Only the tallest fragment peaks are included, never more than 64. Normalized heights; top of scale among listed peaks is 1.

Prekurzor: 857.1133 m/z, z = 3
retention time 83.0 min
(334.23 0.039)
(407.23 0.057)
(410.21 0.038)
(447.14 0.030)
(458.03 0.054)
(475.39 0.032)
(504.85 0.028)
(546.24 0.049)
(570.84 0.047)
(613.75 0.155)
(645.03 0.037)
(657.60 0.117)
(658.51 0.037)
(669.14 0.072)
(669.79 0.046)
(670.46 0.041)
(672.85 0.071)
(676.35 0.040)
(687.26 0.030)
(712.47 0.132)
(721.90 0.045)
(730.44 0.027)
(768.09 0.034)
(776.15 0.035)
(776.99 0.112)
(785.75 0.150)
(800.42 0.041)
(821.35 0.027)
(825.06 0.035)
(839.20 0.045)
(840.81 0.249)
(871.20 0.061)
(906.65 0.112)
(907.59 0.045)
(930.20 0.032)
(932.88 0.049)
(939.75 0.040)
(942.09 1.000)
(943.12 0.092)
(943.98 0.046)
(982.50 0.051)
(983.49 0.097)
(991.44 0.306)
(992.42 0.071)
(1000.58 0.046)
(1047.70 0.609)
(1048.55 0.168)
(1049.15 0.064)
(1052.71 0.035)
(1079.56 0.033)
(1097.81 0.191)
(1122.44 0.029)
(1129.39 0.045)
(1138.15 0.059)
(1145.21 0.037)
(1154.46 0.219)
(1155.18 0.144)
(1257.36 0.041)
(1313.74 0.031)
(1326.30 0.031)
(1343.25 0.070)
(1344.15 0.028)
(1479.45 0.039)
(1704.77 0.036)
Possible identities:
  TC(cam)NVLVALEQQSPDIAQGVHLDR(+6), 99%
PTMs: carbamidomethylation on C2 and a heavy SILAC label on R23 | Calculated monoisotopic mass: 2568.3062 Da | Matched intensity: 57% | Protein's organism: Mus musculus | Order not fixed by the main ion series: T1-C2, L8-E9, P13-V19, H20-R23
Peaks accounted for: 546.24 y4, 613.75 y11^2, 1313.74 y12, 657.60 y12^2, 785.75 y14^2, 906.65 y16^2, 942.09 y17^2, 991.44 y18^2, 1047.70 y19^2, 1097.81 y20^2, 1154.46 y21^2, 687.26 b6, 1000.58 b9, 840.81 y15-H2O^2, 983.49 b9-NH3, 730.44 a7

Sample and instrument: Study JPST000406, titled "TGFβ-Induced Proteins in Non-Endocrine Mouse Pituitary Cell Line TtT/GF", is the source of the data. Source species: Mus musculus. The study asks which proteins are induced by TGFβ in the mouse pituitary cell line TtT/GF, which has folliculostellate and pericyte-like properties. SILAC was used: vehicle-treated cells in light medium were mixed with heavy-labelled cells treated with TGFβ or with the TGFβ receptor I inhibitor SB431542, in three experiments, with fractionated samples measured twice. Sample conditions: strain: TtT/GF; material: cultured cells; silac mix: vehicle (light) and SB431542 TGFβ receptor I inhibitor (heavy); fraction: fraction 4. Digestion was done with trypsin. Instrument: LTQ Orbitrap. Fragment masses are of low resolution, good to about 0.5 m/z.